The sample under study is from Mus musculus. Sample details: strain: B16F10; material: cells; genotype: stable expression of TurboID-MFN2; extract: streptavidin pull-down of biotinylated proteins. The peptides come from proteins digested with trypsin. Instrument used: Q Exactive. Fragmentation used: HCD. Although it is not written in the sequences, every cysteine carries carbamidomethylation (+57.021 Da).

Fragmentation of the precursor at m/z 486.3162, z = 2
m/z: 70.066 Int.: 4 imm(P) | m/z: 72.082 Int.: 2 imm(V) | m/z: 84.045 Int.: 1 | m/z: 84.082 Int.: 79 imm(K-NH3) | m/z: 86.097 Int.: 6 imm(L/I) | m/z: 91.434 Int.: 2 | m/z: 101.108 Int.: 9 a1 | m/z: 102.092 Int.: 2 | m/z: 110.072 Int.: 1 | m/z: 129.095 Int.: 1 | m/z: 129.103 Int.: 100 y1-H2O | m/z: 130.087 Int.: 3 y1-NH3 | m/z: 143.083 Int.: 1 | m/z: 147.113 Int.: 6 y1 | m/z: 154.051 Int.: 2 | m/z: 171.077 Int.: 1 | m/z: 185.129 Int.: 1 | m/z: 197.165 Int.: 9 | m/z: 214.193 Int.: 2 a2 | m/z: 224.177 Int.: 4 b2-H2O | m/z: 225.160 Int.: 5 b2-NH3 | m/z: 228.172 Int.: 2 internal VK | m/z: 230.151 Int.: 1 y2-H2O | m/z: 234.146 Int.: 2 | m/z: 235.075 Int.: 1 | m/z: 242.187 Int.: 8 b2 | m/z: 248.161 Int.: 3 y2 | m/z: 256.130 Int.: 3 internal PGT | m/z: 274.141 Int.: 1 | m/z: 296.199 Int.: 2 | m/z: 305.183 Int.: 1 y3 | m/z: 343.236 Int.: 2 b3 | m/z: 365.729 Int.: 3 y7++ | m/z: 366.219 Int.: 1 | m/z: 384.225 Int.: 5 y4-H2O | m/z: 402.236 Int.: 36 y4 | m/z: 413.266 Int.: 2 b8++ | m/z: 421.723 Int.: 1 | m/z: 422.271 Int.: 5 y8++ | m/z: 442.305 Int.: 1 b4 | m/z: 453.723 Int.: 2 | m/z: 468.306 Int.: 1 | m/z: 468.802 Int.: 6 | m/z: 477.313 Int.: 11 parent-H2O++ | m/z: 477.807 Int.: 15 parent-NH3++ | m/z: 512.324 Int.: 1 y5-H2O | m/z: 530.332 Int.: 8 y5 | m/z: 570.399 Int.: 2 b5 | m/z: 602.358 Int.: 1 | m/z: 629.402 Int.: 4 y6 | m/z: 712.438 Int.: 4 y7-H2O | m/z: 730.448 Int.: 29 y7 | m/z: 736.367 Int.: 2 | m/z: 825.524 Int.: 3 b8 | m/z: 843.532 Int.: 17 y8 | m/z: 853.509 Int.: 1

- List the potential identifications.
  #1 KLTVKPGTK: very high, 99%

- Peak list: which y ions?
  y1, y2, y3, y4, y5, y6, y7 and y8.

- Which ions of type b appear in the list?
  b2, b3, b4, b5 and b8.